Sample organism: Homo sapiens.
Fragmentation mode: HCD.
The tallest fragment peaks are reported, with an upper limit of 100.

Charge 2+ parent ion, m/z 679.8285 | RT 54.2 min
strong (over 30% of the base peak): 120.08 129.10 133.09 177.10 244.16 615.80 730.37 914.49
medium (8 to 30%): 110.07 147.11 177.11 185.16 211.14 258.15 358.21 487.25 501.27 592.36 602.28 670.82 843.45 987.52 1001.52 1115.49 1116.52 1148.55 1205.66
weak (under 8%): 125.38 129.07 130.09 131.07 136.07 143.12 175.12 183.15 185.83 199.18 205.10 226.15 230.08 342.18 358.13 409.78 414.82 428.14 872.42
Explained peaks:
mz,ion
244.16,y2
730.37,y6
914.49,y8
129.10,y1-H2O
615.80,y11²⁺
487.25,y4
602.28,y5
843.45,y7
1115.49,b11
1001.52,y9
670.82,precursor-H2O²⁺
358.21,y3
501.27,y9²⁺
147.11,y1
872.42,b9
130.09,y1-NH3
226.15,y2-H2O
358.13,b4
428.14,b5-NH3
230.08,int(ND)
129.07,b2
Top candidate: GANDSALKDENPK
Estimated probability: 0.99
Competing matches: -
Molecular formula: C55H91N17O23; Calculated mass: 1357.6474 Da; Protein: Isoamyl acetate-hydrolyzing esterase 1 homolog (IAH1, Q2TAA2); Location: 87-99; Neutral mass: 1357.642 Da; Residues whose order the peaks leave open: G1-A2, N3-D4